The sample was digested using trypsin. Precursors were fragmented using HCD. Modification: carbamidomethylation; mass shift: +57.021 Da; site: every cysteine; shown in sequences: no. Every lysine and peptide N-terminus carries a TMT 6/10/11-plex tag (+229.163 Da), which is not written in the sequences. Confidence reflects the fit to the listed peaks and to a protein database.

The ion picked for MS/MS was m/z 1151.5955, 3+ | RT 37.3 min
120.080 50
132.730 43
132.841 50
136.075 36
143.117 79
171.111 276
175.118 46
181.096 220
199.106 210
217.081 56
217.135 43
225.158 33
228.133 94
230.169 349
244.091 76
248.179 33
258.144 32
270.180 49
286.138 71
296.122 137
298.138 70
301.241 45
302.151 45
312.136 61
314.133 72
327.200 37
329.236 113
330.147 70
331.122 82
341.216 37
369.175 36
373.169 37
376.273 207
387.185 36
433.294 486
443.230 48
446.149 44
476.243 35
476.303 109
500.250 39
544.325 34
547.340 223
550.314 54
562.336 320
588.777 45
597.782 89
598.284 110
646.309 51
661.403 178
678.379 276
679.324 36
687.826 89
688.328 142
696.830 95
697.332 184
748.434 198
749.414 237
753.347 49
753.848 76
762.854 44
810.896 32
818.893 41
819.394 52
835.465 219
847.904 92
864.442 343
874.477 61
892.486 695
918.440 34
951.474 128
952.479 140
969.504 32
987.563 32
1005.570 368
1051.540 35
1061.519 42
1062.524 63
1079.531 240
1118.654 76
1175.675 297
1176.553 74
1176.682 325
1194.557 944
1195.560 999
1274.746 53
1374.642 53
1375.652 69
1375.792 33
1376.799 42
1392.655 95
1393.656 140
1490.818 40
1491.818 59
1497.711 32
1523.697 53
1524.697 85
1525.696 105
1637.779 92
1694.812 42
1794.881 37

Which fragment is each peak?
| m/z | ion |
|---|---|
| 376.273 | y1 |
| 433.294 | y2 |
| 562.336 | y3 |
| 661.403 | y4 |
| 748.434 | y5 |
| 835.465 | y6 |
| 892.486 | y7 |
| 1005.570 | y8 |
| 1118.654 | y9 |
| 1175.675 | y10 |
| 1274.746 | y11 |
| 1375.792 | y12 |
| 1490.818 | y13 |
| 329.236 | b1 |
| 476.303 | b2 |
| 547.340 | b3 |
| 678.379 | b4 |
| 749.414 | b5 |
| 864.442 | b6 |
| 951.474 | b7 |
| 1079.531 | b8 |
| 1194.557 | b9 |
| 1392.655 | b11 |
| 1523.697 | b12 |
| 544.325 | y3-18 |
| 874.477 | y7-18 |
| 987.563 | y8-18 |
| 1061.519 | b8-18 |
| 1176.553 | b9-18 |
| 1374.642 | b11-18 |
| 301.241 | a1 |
| 1051.540 | a8 |
| 143.117 | int. IG-28 |
| 171.111 | int. IG |
| 181.096 | int. PT-18 |
| 199.106 | int. PT |
| 217.081 | int. DT |
| 228.133 | int. GVA |
| 244.091 | int. QD |
| 258.144 | int. TVG |
| 270.180 | int. IGV |
| 286.138 | int. AVD |
| 296.122 | int. DPT-18 |
| 302.151 | int. MIG |
| 312.136 | int. PTM-18 |
| 314.133 | int. DPT |
| 327.200 | int. GVAV |
| 330.147 | int. PTM |
| 331.122 | int. DSQ |
| 341.216 | int. IGVA |
| 373.169 | int. DTVG |
| 387.185 | int. AVDT |
| 443.230 | int. PTMI |
| 446.149 | int. DSQD |
| 500.250 | int. PTMIG |
| 120.080 | immonium F |
| 230.169 | whole tag |
| 952.479 | b7 isotope |
| 1176.682 | y10 isotope |
| 1195.560 | b9 isotope |
| 1375.652 | b11-18 isotope |
| 1376.799 | y12 isotope |
| 1393.656 | b11 isotope |
| 1491.818 | y13 isotope |
| 1524.697 | b12 isotope |
| 1525.696 | b12 2nd isotope |

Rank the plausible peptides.
VFAMADSQDPTMIGVAVDTVGILGSSVEGK
Assignment confidence: almost certain

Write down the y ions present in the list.
y1, y2, y3, y4, y5, y6, y7, y8, y9, y10, y11, y12 and y13.